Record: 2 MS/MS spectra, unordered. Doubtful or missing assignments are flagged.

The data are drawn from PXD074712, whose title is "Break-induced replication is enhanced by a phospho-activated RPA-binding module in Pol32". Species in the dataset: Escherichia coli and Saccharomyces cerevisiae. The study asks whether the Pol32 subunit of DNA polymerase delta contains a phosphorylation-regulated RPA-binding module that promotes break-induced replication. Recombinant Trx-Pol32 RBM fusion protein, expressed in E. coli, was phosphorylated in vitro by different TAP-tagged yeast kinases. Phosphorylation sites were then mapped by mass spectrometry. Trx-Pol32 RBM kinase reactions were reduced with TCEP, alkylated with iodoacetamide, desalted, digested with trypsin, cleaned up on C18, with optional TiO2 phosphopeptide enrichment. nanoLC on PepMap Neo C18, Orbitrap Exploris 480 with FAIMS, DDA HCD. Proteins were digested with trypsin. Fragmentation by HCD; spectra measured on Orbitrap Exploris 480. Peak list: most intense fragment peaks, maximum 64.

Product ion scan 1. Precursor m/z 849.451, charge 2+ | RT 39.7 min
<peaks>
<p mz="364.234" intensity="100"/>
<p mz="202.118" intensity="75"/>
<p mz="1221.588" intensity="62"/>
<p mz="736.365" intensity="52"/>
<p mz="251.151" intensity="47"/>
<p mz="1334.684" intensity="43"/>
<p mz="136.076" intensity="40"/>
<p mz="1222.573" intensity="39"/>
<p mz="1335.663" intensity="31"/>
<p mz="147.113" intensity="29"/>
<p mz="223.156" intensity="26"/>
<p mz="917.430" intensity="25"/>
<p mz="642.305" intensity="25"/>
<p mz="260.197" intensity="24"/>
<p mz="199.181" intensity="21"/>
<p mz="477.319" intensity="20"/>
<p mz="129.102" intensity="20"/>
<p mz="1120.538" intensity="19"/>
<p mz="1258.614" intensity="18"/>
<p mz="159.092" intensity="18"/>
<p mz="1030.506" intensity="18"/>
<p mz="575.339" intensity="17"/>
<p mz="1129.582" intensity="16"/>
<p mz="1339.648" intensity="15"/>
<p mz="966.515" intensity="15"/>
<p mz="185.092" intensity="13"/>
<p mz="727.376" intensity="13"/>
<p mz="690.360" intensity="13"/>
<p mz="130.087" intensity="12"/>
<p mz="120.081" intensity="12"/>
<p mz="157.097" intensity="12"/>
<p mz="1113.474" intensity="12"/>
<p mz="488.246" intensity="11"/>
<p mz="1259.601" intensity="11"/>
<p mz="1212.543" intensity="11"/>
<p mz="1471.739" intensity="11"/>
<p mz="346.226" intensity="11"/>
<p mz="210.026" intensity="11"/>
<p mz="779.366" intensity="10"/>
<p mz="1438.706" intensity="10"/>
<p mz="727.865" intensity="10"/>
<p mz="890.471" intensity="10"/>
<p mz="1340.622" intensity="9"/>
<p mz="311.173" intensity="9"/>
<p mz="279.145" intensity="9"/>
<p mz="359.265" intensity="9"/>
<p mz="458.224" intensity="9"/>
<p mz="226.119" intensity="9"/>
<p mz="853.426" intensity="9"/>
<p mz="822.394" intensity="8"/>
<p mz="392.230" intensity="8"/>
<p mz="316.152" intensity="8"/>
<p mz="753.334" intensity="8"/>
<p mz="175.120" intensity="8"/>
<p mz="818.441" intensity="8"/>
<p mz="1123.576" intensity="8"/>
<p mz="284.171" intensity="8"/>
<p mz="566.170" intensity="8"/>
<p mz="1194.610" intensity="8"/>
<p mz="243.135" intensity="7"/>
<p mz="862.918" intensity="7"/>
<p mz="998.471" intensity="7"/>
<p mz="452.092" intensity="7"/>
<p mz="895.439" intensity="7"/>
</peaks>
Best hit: IIHLTDDSLDTDVLK (75%)
Ion assignments: 364.23 = b(3), 1221.59 = y(11), 736.37 = y(13)(2+), 251.15 = internal IH, 1334.68 = y(12), 147.11 = y(1), 223.16 = internal IH-CO, 260.20 = y(2), 199.18 = a(2), 477.32 = b(4), 129.10 = y(1)-H2O, 1120.54 = y(10), 575.34 = y(5), 1339.65 = b(12), 727.38 = y(13)-H2O(2+), 690.36 = y(6), 130.09 = y(1)-NH3, 1471.74 = y(13), 346.23 = b(3)-H2O, 1438.71 = b(13), 727.87 = y(13)-NH3(2+), 890.47 = y(8), 359.27 = y(3), 316.15 = internal DSL, 1123.58 = b(10), 895.44 = b(8)

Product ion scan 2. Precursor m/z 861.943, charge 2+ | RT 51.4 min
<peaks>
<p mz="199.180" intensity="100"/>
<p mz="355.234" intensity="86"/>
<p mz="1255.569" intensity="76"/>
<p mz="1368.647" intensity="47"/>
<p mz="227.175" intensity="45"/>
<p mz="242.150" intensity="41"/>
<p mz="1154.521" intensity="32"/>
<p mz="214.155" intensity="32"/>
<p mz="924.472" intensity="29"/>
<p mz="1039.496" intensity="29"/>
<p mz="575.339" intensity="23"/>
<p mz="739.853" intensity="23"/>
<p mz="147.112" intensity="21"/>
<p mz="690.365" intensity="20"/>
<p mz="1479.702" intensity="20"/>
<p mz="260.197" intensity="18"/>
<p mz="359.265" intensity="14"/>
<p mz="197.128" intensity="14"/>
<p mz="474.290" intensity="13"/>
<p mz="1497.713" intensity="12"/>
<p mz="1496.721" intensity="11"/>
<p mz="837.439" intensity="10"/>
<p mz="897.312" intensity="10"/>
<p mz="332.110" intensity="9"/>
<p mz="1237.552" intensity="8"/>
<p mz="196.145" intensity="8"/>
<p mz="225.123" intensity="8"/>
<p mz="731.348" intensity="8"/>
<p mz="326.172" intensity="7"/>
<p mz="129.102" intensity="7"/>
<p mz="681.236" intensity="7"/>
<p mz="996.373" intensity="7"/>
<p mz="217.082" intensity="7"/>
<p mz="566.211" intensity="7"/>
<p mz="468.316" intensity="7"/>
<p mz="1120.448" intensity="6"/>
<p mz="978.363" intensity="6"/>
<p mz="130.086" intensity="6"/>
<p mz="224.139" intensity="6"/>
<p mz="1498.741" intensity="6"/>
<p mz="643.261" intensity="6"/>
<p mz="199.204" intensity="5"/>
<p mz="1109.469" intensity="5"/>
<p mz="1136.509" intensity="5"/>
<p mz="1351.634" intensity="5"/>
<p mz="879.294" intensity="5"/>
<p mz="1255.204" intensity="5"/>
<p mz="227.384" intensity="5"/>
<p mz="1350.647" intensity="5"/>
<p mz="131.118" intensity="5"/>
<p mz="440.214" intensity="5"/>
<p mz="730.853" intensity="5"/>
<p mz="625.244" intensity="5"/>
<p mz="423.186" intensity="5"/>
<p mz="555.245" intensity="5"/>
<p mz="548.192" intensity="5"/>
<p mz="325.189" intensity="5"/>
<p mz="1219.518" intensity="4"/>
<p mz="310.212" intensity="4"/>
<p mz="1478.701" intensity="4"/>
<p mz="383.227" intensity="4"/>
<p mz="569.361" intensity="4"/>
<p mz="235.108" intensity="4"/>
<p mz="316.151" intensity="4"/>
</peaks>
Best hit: IIQLTDDSFDTDVLK (75%)
Ion assignments: 199.18 = a(2), 355.23 = b(3), 1255.57 = y(11), 1368.65 = y(12), 227.18 = b(2), 242.15 = internal IQ, 1154.52 = y(10), 214.16 = internal IQ-CO, 924.47 = y(8), 1039.50 = y(9), 575.34 = y(5), 739.85 = y(13)-H2O(2+), 147.11 = y(1), 690.37 = y(6), 260.20 = y(2), 359.27 = y(3), 474.29 = y(4), 1497.71 = y(13)+i, 1496.72 = y(13), 837.44 = y(7), 332.11 = internal TDD, 1237.55 = y(11)-H2O, 129.10 = y(1)-H2O, 217.08 = internal TD, 468.32 = b(4), 130.09 = y(1)-NH3, 1136.51 = y(10)-H2O, 1351.63 = y(12)-NH3, 1350.65 = y(12)-H2O, 1478.70 = y(13)-H2O, 569.36 = b(5), 235.11 = internal SF, 316.15 = internal TDV